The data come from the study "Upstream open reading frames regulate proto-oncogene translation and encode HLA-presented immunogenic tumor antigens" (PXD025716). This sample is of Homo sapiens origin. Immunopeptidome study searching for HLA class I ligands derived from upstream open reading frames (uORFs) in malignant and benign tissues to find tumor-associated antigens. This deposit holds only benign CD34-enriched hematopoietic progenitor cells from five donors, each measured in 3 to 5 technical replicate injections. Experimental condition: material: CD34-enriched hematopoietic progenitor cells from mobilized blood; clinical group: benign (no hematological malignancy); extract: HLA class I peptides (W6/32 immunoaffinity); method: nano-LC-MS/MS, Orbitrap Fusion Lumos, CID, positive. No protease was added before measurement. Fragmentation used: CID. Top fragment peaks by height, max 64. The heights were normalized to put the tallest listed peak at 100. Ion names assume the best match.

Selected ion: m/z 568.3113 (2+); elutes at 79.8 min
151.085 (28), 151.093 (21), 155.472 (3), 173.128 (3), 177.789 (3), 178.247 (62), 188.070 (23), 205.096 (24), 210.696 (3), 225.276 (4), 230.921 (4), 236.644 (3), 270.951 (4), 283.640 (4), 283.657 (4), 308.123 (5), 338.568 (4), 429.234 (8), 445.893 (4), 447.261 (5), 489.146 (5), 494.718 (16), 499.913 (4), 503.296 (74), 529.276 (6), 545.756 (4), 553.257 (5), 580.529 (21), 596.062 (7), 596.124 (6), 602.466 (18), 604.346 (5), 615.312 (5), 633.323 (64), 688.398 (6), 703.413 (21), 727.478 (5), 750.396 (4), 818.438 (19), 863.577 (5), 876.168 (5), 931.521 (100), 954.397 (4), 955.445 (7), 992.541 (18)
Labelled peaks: 205.10 -> y1 | 429.23 -> int. TVDL | 503.30 -> b5 | 604.35 -> b6 | 615.31 -> y5-H2O | 633.32 -> y5 | 703.41 -> b7 | 818.44 -> b8 | 931.52 -> b9
Hits: {"KAFGVTVDLW": "almost certain"}
Modified residues: none
Chemical formula: C55H82N12O14
Monoisotopic mass: 1134.6073 Da
Mass error: +0.6 ppm
Bonds covered: 5 of 9
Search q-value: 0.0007
Species: Homo sapiens
Neutral mass: 1134.608 Da
Residues the ladder does not order: K1-V5